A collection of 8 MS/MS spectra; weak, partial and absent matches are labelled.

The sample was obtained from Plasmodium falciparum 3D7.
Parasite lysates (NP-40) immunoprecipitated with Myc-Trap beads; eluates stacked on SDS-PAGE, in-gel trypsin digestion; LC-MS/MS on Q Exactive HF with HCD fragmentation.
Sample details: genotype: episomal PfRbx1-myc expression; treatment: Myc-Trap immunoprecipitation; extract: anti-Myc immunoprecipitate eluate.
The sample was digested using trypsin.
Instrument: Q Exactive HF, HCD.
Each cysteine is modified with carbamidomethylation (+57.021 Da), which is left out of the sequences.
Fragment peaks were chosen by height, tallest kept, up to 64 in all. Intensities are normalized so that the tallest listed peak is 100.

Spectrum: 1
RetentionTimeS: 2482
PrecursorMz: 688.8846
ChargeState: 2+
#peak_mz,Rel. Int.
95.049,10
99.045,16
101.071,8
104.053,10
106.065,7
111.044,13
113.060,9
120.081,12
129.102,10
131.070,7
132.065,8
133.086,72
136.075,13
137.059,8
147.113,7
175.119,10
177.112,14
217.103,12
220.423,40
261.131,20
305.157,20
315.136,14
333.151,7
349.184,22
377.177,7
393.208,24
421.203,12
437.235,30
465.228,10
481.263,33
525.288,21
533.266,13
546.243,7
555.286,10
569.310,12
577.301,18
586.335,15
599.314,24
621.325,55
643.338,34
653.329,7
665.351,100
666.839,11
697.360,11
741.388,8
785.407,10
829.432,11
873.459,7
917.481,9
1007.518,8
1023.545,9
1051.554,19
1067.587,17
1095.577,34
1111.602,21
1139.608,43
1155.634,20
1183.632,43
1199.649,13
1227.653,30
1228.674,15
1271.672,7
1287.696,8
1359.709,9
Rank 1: not identified
Neutral mass: 1375.755 Da

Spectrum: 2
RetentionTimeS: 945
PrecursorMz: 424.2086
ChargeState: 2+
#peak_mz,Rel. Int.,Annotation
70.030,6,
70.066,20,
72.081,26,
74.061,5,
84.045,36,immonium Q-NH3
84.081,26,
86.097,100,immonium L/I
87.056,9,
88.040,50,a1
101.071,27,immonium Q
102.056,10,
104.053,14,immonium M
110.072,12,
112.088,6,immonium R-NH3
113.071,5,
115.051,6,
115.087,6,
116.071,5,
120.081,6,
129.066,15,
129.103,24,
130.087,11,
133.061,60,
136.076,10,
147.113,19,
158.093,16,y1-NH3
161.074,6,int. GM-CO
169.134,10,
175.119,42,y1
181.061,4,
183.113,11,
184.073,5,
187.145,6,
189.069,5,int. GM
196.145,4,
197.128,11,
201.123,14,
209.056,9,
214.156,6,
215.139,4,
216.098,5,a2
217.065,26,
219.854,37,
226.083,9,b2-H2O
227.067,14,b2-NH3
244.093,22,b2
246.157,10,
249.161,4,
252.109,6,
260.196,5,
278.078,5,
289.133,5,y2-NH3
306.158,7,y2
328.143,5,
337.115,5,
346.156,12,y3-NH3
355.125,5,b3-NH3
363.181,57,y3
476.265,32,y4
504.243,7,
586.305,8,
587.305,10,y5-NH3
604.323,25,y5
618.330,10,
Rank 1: DQQIGMR (strong, 85%)
Error: +1.0 ppm; Matched intensity: 50%; Organism: Plasmodium falciparum; Neutral mass: 846.403 Da

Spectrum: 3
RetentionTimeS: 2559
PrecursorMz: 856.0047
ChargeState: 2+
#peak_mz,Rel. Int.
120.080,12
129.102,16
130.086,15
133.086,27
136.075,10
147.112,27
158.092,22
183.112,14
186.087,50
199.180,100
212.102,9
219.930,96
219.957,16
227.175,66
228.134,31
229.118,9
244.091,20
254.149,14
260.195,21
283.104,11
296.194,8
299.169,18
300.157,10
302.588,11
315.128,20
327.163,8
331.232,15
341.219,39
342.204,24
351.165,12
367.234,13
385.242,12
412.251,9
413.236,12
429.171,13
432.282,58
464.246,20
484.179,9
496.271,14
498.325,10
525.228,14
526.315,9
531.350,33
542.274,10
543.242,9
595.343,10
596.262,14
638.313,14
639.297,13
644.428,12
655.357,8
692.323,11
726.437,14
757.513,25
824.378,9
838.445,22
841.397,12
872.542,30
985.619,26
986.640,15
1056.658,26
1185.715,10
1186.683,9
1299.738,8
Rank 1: none found
Neutral mass: 1709.995 Da

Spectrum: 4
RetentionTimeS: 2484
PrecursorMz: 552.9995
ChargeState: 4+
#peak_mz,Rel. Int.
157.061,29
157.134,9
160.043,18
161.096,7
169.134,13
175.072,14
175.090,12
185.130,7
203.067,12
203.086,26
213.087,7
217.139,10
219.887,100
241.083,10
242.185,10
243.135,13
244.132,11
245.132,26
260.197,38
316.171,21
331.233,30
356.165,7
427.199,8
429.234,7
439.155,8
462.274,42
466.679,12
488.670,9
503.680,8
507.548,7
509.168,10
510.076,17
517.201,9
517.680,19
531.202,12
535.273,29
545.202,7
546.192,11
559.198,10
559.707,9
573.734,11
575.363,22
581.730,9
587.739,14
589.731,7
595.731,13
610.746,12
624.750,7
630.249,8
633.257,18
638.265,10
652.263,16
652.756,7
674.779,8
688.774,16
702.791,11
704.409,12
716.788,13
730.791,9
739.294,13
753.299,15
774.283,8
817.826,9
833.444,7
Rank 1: no reliable match
Neutral mass: 2207.969 Da

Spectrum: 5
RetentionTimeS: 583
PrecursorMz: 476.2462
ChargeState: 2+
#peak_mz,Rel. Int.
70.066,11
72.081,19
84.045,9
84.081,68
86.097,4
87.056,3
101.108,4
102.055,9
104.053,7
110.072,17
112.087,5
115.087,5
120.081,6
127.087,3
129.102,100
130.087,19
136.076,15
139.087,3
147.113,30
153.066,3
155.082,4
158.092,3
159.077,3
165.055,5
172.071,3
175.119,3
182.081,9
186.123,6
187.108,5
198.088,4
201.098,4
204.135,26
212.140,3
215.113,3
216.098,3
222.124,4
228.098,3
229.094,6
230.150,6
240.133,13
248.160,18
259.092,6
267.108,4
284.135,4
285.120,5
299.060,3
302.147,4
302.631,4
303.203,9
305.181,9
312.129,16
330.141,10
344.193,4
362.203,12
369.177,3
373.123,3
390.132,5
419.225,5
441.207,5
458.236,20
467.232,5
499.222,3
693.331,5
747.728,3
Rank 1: none found
Neutral mass: 950.478 Da

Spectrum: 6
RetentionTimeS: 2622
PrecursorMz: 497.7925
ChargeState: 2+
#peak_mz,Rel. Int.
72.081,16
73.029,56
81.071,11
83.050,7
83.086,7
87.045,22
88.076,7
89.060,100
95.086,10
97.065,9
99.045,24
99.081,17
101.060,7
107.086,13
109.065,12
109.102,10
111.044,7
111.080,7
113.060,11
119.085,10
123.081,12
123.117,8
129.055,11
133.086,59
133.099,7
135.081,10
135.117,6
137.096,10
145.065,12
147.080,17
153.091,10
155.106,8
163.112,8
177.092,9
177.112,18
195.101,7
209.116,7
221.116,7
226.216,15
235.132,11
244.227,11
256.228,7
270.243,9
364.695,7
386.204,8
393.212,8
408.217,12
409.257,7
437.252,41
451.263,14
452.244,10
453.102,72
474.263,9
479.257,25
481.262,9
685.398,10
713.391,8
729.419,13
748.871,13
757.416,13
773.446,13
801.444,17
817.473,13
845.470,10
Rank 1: unassigned
Neutral mass: 993.570 Da

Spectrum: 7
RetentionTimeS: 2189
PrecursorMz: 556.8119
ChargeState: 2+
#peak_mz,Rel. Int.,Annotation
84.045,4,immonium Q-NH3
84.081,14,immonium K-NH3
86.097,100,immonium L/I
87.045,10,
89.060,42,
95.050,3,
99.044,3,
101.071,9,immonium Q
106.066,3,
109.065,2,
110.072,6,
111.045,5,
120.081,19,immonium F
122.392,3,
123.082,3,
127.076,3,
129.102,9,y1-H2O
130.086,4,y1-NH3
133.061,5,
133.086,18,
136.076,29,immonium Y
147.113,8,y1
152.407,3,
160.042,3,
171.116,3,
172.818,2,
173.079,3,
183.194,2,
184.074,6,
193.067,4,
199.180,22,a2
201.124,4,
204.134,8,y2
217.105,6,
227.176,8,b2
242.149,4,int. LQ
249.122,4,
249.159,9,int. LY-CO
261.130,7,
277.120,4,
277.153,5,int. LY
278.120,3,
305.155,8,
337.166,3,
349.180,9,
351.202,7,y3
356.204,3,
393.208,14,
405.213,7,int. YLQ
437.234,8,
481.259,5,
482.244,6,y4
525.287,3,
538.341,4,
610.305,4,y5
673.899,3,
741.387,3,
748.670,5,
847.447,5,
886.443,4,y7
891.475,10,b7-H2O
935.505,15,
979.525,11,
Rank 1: LLYLQMFGK (strong, 90%)
Error: -0.7 ppm; Matched intensity: 53%; Organism: Plasmodium falciparum; Neutral mass: 1111.609 Da

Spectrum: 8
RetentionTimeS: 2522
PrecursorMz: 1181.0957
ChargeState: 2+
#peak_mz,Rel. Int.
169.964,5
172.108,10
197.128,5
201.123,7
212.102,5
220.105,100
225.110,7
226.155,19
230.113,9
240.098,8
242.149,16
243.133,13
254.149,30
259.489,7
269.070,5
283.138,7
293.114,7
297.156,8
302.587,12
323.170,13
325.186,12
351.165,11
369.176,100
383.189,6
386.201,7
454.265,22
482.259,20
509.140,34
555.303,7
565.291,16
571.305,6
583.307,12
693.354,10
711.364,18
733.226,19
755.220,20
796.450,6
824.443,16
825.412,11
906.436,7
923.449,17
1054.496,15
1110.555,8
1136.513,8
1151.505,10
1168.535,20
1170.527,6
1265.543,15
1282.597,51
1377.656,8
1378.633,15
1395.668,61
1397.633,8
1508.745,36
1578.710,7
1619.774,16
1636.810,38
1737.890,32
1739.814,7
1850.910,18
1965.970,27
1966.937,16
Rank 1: none found
Neutral mass: 2360.177 Da